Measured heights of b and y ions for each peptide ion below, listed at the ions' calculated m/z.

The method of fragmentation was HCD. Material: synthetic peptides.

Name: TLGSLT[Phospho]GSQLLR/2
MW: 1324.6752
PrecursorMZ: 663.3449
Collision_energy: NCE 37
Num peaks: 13
175.119 34 y(1)
215.139 65 b(2)
272.160 23 b(3)
288.203 14 y(2)
359.193 11 b(4)
401.287 14 y(3)
472.277 3 b(5)
529.346 17 y(4)
616.378 26 y(5)
673.399 100 y(6)
854.413 5 y(7)
1054.529 3 y(9)
1111.551 14 y(10)

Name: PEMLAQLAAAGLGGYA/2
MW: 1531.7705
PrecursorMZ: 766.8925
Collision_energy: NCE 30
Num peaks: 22
227.103 44 b(2)
253.118 100 y(2)
310.140 14 y(3)
358.143 59 b(3)
367.161 30 y(4)
471.227 47 b(4)
480.245 15 y(5)
537.267 30 y(6)
542.264 44 b(5)
608.304 42 y(7)
670.323 81 b(6)
679.341 22 y(8)
750.378 17 y(9)
783.407 46 b(7)
854.444 42 b(8)
863.462 7 y(10)
925.481 42 b(9)
996.518 20 b(10)
1053.540 62 b(11)
1166.624 10 b(12)
1223.645 6 b(13)
1280.667 22 b(14)

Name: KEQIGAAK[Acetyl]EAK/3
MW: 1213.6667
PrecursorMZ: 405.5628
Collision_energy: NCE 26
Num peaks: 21
147.113 9 y(1)
193.605 2 b(3)++
218.150 18 y(2)
250.147 3 b(4)++
258.145 6 b(2)
259.153 6 y(4)++
278.658 16 b(5)++
294.671 23 y(5)++
330.190 13 y(6)++
347.193 21 y(3)
358.701 3 y(7)++
386.203 66 b(3)
415.243 2 y(8)++
499.287 18 b(4)
517.298 67 y(4)
556.309 43 b(5)
588.335 100 y(5)
627.346 30 b(6)
659.372 50 y(6)
698.383 6 b(7)
716.394 56 y(7)

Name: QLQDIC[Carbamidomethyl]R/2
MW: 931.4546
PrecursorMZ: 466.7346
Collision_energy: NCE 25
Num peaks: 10
175.119 16 y(1)
242.150 21 b(2)
335.150 66 y(2)
346.163 20 y(5)++
370.208 3 b(3)
402.705 4 y(6)++
448.234 46 y(3)
563.261 100 y(4)
691.319 92 y(5)
804.403 9 y(6)

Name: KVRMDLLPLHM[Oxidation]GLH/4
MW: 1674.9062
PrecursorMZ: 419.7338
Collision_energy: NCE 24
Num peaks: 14
156.077 56 y(1)
305.642 33 y(5)++
315.673 22 b(5)++
326.182 11 y(3)
401.906 22 b(10)+++
410.710 100 y(7)++
428.757 44 b(7)++
469.925 11 b(12)+++
473.218 44 y(4)
477.284 22 b(8)++
483.588 11 y(12)+++
516.611 100 y(13)+++
533.826 22 b(9)++
610.277 22 y(5)

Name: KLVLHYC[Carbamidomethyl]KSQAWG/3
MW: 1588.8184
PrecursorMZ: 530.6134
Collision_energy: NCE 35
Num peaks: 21
242.186 22 b(2)
262.119 100 y(2)
296.202 22 b(5)++
333.156 13 y(3)
341.255 17 b(3)
454.339 39 b(4)
457.749 13 b(7)++
521.797 30 b(8)++
565.313 22 b(9)++
568.751 39 y(9)++
591.398 48 b(5)
629.342 17 b(10)++
664.861 30 b(11)++
674.827 22 y(11)++
676.341 13 y(6)
731.369 22 y(12)++
754.461 9 b(6)
836.372 13 y(7)
914.492 17 b(7)
999.435 13 y(8)
1136.494 9 y(9)